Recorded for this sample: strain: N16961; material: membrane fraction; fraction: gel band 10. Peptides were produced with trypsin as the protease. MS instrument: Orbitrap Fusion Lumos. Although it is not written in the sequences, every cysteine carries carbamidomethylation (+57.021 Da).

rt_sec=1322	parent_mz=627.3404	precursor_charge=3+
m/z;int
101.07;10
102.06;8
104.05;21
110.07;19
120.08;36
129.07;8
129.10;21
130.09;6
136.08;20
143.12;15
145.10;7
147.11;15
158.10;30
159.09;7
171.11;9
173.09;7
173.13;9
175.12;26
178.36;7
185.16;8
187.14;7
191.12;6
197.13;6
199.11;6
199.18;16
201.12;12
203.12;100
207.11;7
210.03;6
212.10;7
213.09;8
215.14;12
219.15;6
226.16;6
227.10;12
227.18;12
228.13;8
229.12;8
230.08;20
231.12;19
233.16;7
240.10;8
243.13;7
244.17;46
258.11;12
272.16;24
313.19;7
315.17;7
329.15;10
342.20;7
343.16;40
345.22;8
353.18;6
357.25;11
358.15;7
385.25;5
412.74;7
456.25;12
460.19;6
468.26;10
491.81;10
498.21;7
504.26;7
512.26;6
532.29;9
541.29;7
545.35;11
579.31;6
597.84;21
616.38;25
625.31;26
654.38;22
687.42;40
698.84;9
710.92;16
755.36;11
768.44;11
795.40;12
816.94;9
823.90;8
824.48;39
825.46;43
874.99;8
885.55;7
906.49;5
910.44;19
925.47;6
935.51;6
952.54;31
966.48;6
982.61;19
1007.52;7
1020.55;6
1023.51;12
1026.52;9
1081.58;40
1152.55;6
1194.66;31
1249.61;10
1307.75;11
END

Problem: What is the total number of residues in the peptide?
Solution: 17 residues.

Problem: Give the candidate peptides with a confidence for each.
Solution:
1. MVNDLLLEQHAASLGLR | 0.99

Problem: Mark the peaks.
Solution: a2 = 203.12, y15²⁺ = 825.46, int NDL = 343.16, y7 = 687.42, y10 = 1081.58, y8 = 824.48, y11 = 1194.66, y9 = 952.54, y1 = 175.12, y6 = 616.38, int ASL = 272.16, y12²⁺ = 654.38, immonium M = 104.05, y11²⁺ = 597.84, int ND = 230.08, b2 = 231.12, immonium H = 110.07, int LL-CO = 199.18, y13²⁺ = 710.92, int LG-CO = 143.12, int LE-CO = 215.14, int SL = 201.12, int NDLL = 456.25, int LL = 227.18, y12 = 1307.75, y5 = 545.35, y14²⁺ = 768.44, int VND = 329.15, y9-NH3²⁺ = 468.26, immonium Q = 101.07, int LG = 171.11, y10-H2O²⁺ = 532.29, y15-NH3²⁺ = 816.94, int SL-CO = 173.13, y3 = 345.22, y16²⁺ = 874.99, immonium E = 102.06, int DL = 229.12, y8²⁺ = 412.74, int DLL = 342.20, y10²⁺ = 541.29, int LE = 243.13, b4 = 460.19, y9-NH3 = 935.51
Probably co-isolated: EQIIFPEIDYDKVDR (3+), giving b2 = 258.11, y6 = 795.40, y8 = 1023.51, y9 = 1152.55, y10 = 1249.61